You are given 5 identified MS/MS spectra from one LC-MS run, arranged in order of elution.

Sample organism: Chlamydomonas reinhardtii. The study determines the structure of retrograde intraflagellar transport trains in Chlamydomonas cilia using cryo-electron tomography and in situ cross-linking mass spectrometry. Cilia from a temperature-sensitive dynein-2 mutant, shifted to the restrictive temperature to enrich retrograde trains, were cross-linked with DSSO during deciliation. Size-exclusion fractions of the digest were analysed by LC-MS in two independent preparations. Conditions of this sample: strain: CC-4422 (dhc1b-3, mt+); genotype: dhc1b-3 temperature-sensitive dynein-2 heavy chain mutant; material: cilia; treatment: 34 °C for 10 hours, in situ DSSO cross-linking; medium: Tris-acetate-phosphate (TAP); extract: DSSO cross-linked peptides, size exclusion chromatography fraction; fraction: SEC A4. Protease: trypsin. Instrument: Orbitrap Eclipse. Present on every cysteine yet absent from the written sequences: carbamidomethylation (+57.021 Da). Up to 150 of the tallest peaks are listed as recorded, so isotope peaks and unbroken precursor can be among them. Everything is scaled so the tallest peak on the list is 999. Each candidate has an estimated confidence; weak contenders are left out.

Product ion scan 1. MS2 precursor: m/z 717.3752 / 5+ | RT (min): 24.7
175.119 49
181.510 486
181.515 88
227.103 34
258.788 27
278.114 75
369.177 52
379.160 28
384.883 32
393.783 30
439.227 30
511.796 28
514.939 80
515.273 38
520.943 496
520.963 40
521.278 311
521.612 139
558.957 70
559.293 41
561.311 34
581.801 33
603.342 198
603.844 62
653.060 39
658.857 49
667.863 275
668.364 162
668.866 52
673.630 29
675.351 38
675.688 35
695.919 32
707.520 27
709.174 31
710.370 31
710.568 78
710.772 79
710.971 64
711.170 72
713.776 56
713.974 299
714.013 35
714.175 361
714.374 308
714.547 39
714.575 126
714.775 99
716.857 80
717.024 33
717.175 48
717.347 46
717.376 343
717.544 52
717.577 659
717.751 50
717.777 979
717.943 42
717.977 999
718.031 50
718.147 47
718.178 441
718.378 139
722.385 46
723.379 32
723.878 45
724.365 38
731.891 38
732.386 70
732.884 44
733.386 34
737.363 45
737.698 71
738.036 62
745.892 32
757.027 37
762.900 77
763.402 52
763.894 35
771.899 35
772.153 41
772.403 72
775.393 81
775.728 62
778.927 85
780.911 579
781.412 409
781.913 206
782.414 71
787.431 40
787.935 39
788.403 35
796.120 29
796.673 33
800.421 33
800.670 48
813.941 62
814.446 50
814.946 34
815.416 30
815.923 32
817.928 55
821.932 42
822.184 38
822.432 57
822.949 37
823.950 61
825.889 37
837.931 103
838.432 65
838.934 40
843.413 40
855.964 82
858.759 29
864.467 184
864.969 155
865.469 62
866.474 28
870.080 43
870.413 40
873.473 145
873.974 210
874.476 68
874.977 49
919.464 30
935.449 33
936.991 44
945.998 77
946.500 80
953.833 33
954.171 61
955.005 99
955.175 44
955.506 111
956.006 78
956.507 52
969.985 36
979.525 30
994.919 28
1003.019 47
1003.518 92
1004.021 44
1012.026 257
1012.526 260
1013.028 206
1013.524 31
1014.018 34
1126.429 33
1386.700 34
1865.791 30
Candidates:
  EGISISHPCRPLLIATYNPEEGPLREHLLDR: high
PTMs: only the fixed ones; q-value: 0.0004; Measured neutral mass: 3581.840 Da
Marked peaks:
175.119 → y1
227.103 → int(PE)
278.114 → int(YN)
369.177 → b4-H2O
379.160 → int(TYN)
520.943 → y13+++
521.278 → y13+++ iso1
521.612 → y13+++ iso2
558.957 → y14+++
559.293 → y14+++ iso1
603.342 → y10++
603.844 → y10++ iso1
658.857 → y11-H2O++
667.863 → y11++
668.364 → y11++ iso1
668.866 → y11++ iso2
713.776 → parent-H2O^5
713.974 → parent-NH3^5
714.175 → parent-NH3^5 iso1
714.374 → parent-NH3^5 iso2
714.575 → parent-NH3^5 iso3
717.376 → parent^5
717.577 → parent^5 iso1
717.777 → parent^5 iso2
717.977 → parent^5 iso3
723.379 → y12-H2O++
723.878 → y12-NH3++
724.365 → b7
732.386 → y12++
732.884 → y12++ iso1
733.386 → y12++ iso2
771.899 → y13-H2O++
772.403 → y13-NH3++
780.911 → y13++
781.412 → y13++ iso1
781.913 → y13++ iso2
782.414 → y13++ iso3
787.431 → b14++
787.935 → b14++ iso1
813.941 → b15-H2O++
814.446 → b15-H2O++ iso1
814.946 → b15-H2O++ iso2
822.949 → b15++
837.931 → y14++
838.432 → y14++ iso1
838.934 → y14++ iso2
864.467 → b16-H2O++
864.969 → b16-H2O++ iso1
865.469 → b16-H2O++ iso2
873.473 → b16++
873.974 → b16++ iso1
874.476 → b16++ iso2
874.977 → b16++ iso3
919.464 → y15++
945.998 → b17-H2O++
946.500 → b17-H2O++ iso1
953.833 → y24+++
954.171 → y24+++ iso1
955.005 → b17++
955.506 → b17++ iso1
956.006 → b17++ iso2
956.507 → b17++ iso3
969.985 → y16++
1003.019 → b18-H2O++
1003.518 → b18-NH3++
1004.021 → b18-NH3++ iso1
1012.026 → b18++
1012.526 → b18++ iso1
1013.028 → b18++ iso2
1013.524 → b18++ iso3

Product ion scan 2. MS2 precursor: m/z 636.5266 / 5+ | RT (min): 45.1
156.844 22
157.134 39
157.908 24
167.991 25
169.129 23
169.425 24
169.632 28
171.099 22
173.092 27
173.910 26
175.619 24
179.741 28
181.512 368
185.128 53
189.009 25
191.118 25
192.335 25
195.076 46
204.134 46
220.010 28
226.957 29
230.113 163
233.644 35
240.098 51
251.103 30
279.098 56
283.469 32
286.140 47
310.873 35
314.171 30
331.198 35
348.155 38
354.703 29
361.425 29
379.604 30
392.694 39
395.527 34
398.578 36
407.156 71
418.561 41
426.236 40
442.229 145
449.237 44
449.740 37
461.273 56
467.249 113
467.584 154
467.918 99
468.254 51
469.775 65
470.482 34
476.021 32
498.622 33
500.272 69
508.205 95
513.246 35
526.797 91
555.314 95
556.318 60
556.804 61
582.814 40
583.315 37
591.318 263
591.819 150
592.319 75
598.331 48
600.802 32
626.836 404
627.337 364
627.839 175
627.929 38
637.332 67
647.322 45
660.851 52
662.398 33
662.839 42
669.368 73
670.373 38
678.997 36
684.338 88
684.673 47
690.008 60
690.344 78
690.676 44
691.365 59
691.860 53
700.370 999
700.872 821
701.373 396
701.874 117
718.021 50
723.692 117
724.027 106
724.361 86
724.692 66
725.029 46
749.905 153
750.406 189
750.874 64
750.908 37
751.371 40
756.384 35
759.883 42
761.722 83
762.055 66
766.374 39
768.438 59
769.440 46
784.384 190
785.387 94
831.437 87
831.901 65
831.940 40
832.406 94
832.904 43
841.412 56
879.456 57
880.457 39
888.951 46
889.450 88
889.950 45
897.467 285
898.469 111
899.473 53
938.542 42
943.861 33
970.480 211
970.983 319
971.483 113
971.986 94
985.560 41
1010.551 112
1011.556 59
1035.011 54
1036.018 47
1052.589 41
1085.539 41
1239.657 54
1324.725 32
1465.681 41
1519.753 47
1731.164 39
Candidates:
  IAEQLGDGLLTQYDYVFAENGLVAHKEGK: very high
PTMs: none; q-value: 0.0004; Measured neutral mass: 3177.597 Da
Marked peaks:
157.134 → a2
185.128 → b2
204.134 → y2
230.113 → int(TQ)
251.103 → int(YD-CO)
279.098 → int(YD)
286.140 → int(LGD)
314.171 → b3
348.155 → int(FAE)
407.156 → int(QYD)
442.229 → b4
461.273 → y4
467.249 → y13+++
467.584 → y13+++ iso1
467.918 → y13+++ iso2
468.254 → y13+++ iso3
469.775 → y9++
500.272 → y14+++
508.205 → int(TQYD)
526.797 → y10++
555.314 → b5
556.318 → b5 iso1
591.318 → y11++
591.819 → y11++ iso1
592.319 → y11++ iso2
598.331 → y5
626.836 → y12++
627.337 → y12++ iso1
627.839 → y12++ iso2
647.322 → y17+++
669.368 → y6
670.373 → y6 iso1
690.008 → y18+++
690.344 → y18+++ iso1
690.676 → y18+++ iso2
691.365 → y13-H2O++
700.370 → y13++
700.872 → y13++ iso1
701.373 → y13++ iso2
701.874 → y13++ iso3
723.692 → y19+++
724.027 → y19+++ iso1
724.361 → y19+++ iso2
724.692 → y19+++ iso3
749.905 → y14++
750.406 → y14++ iso1
750.908 → y14++ iso2
756.384 → a8
766.374 → b8-H2O
768.438 → y7
769.440 → y7 iso1
784.384 → b8
785.387 → b8 iso1
831.437 → y15++
831.940 → y15++ iso1
879.456 → b9-H2O
880.457 → b9-H2O iso1
888.951 → y16++
889.450 → y16++ iso1
889.950 → y16++ iso2
897.467 → b9
898.469 → b9 iso1
899.473 → b9 iso2
938.542 → y9
970.480 → y17++
970.983 → y17++ iso1
971.483 → y17++ iso2
971.986 → y17++ iso3
1010.551 → b10
1011.556 → b10 iso1
1052.589 → y10
1239.657 → b12

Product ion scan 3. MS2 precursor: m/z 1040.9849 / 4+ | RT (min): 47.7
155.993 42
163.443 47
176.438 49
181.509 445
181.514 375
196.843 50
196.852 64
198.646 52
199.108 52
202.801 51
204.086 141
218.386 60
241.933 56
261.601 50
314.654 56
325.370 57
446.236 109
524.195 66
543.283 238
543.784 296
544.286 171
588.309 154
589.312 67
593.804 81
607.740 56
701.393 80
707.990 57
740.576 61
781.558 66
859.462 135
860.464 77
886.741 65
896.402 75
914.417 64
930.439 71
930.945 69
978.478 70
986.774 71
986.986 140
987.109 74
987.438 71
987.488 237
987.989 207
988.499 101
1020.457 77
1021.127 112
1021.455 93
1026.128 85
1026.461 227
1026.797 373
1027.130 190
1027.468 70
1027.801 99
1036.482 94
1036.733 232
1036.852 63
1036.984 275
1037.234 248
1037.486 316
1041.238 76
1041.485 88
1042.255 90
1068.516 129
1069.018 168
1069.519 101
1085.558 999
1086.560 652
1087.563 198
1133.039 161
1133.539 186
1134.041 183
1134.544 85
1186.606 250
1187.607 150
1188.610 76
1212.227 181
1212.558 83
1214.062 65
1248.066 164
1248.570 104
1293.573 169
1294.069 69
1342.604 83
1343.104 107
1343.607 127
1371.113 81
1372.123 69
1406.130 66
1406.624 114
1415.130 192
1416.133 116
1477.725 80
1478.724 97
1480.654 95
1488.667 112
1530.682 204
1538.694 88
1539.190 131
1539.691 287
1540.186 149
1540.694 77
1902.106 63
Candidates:
  QEQGGWRPRPFDEYIIYECCVGSFTPEGTLAAAAER: high
PTMs: only the fixed ones; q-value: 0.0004; Measured neutral mass: 4159.910 Da
Marked peaks:
199.108 → int(TP)
446.236 → y4
543.283 → y11++
543.784 → y11++ iso1
544.286 → y11++ iso2
588.309 → y6
589.312 → y6 iso1
593.804 → y12++
701.393 → y7
859.462 → y9
860.464 → y9 iso1
914.417 → b22+++
930.439 → b15++
930.945 → b15++ iso1
978.478 → b16-NH3++
986.986 → b16++
987.488 → b16++ iso1
987.989 → b16++ iso2
988.499 → b16++ iso3
1026.128 → b25+++
1026.461 → b25+++ iso1
1026.797 → b25+++ iso2
1027.130 → b25+++ iso3
1036.482 → parent-H2O++++
1036.733 → parent-NH3++++
1036.984 → parent-NH3++++ iso1
1037.234 → parent-NH3++++ iso2
1037.486 → parent-NH3++++ iso3
1068.516 → b17++
1069.018 → b17++ iso1
1069.519 → b17++ iso2
1085.558 → y11
1086.560 → y11 iso1
1087.563 → y11 iso2
1133.039 → b18++
1133.539 → b18++ iso1
1134.041 → b18++ iso2
1134.544 → b18++ iso3
1186.606 → y12
1187.607 → y12 iso1
1188.610 → y12 iso2
1342.604 → b21++
1343.104 → b21++ iso1
1343.607 → b21++ iso2
1371.113 → b22++
1477.725 → y15
1478.724 → y15 iso1
1538.694 → b25++
1539.190 → b25++ iso1
1539.691 → b25++ iso2
1540.186 → b25++ iso3

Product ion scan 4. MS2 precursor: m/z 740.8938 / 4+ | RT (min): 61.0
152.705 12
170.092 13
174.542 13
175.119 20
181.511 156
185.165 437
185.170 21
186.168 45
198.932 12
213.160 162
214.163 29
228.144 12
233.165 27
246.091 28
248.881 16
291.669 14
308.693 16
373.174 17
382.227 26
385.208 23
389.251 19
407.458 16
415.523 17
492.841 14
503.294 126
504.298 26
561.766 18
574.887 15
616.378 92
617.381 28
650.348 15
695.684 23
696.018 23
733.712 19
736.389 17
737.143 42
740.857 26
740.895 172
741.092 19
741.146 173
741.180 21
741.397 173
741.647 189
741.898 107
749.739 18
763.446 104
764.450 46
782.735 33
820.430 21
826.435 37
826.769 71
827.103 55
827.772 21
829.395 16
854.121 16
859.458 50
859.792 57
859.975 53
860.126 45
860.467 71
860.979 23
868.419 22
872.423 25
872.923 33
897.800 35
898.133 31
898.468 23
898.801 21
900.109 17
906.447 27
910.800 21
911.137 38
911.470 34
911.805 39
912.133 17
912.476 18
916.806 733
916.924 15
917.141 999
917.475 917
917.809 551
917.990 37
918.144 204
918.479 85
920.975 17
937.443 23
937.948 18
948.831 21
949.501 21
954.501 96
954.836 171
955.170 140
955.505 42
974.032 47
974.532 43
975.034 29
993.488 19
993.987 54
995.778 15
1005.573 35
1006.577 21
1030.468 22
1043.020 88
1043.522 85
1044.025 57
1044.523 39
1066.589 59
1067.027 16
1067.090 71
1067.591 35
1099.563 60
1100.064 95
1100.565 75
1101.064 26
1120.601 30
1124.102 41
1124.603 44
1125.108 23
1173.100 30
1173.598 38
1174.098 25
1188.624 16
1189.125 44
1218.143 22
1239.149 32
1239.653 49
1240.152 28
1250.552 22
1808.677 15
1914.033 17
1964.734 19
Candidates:
  VIGDVTEDGKLDTLREVDEIFINTIR: very high
PTMs: none; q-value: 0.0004; Measured neutral mass: 2959.546 Da
Marked peaks:
175.119 → y1
185.165 → a2
186.168 → a2 iso1
213.160 → b2
214.163 → b2 iso1
308.693 → y5++
373.174 → int(GDVT)
382.227 → y6++
385.208 → b4
389.251 → y3
503.294 → y4
504.298 → y4 iso1
616.378 → y5
617.381 → y5 iso1
695.684 → b19+++
696.018 → b19+++ iso1
736.389 → parent-H2O++++
740.895 → parent++++
741.146 → parent++++ iso1
741.397 → parent++++ iso2
741.647 → parent++++ iso3
749.739 → y19+++
763.446 → y6
764.450 → y6 iso1
826.435 → y21+++
826.769 → y21+++ iso1
827.103 → y21+++ iso2
829.395 → b8
859.458 → y22+++
859.792 → y22+++ iso1
859.975 → y14++
860.126 → y22+++ iso2
860.467 → y22+++ iso3
897.800 → y23+++
898.133 → y23+++ iso1
898.468 → y23+++ iso2
898.801 → y23+++ iso3
916.806 → y24+++
917.141 → y24+++ iso1
917.475 → y24+++ iso2
917.809 → y24+++ iso3
954.501 → y25+++
954.836 → y25+++ iso1
955.170 → y25+++ iso2
955.505 → y25+++ iso3
974.032 → y16++
974.532 → y16++ iso1
975.034 → y16++ iso2
1005.573 → y8
1006.577 → y8 iso1
1043.020 → b19++
1043.522 → b19++ iso1
1044.025 → b19++ iso2
1044.523 → b19++ iso3
1066.589 → y18++
1067.090 → y18++ iso1
1067.591 → y18++ iso2
1099.563 → b20++
1100.064 → b20++ iso1
1100.565 → b20++ iso2
1101.064 → b20++ iso3
1120.601 → y9
1124.102 → y19++
1124.603 → y19++ iso1
1125.108 → y19++ iso2
1173.100 → b21++
1173.598 → b21++ iso1
1174.098 → b21++ iso2
1188.624 → y20++
1189.125 → y20++ iso1
1239.149 → y21++
1239.653 → y21++ iso1
1240.152 → y21++ iso2

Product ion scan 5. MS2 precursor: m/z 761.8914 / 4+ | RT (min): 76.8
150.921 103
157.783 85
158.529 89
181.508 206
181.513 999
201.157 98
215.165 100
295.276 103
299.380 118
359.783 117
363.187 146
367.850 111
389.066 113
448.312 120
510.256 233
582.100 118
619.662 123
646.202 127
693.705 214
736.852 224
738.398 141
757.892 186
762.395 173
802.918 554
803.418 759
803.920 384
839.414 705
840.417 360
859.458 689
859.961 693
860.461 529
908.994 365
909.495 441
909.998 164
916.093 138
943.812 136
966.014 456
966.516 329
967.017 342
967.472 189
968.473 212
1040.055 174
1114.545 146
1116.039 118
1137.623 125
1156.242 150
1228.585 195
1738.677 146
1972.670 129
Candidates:
  LDEIHALREGVLEELVNFQSEIFSEK: high
PTMs: none; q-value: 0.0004; Measured neutral mass: 3043.536 Da
Marked peaks:
363.187 → y3
510.256 → y4
738.398 → b13++
802.918 → b14++
803.418 → b14++ iso1
803.920 → b14++ iso2
839.414 → y7
840.417 → y7 iso1
859.458 → b15++
859.961 → b15++ iso1
860.461 → b15++ iso2
908.994 → b16++
909.495 → b16++ iso1
909.998 → b16++ iso2
966.014 → b17++
966.516 → b17++ iso1
967.017 → b17++ iso2
967.472 → y8
968.473 → y8 iso1
1114.545 → y9
1228.585 → y10